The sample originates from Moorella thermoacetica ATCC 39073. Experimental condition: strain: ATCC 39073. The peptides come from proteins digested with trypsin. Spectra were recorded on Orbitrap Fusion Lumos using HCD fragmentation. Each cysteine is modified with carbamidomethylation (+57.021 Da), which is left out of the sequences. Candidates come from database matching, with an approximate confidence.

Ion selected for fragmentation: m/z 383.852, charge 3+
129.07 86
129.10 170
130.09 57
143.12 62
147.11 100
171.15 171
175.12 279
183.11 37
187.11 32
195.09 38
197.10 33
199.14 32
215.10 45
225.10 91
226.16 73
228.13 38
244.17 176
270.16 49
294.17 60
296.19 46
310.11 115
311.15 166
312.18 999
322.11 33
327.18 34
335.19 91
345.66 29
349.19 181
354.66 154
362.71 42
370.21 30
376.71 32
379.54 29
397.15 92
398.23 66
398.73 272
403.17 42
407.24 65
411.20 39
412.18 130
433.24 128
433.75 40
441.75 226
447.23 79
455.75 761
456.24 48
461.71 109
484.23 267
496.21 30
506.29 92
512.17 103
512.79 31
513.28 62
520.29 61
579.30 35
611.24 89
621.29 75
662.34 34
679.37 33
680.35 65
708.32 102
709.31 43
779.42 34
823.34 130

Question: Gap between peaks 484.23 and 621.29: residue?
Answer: The gap amounts to 137.06; the matching residue is histidine (H) at residue mass 137.06.

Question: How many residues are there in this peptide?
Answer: Number of residues: 11.

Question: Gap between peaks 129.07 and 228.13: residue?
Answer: Delta = 99.06; match: valine (V) (residue mass 99.07).

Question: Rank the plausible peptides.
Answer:
1. GAVVDSHGDHR - 0.99

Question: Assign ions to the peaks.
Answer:
mz,ion
312.18,y2
175.12,y1
484.23,y4
311.15,y5++
354.66,y6++
412.18,y7++
823.34,y7
310.11,internal HGD
461.71,y8++
708.32,y6
397.15,internal DSHG
129.07,b2
621.29,y5
294.17,y2-H2O
403.17,y7-H2O++
228.13,b3
345.66,y6-H2O++

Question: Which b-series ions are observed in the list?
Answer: b2 and b3.

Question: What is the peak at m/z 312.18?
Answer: That peak, m/z 312.18, is y2: the last 2 residues (HR), charge 1+.

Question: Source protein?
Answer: 3-phosphoshikimate 1-carboxyvinyltransferase (aroA, Q2RIU4), residues 378 to 388 (shared; other genes: 1).

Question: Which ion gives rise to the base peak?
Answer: m/z 312.18 corresponds to y2, i.e. the last 2 residues (HR), charge 1+.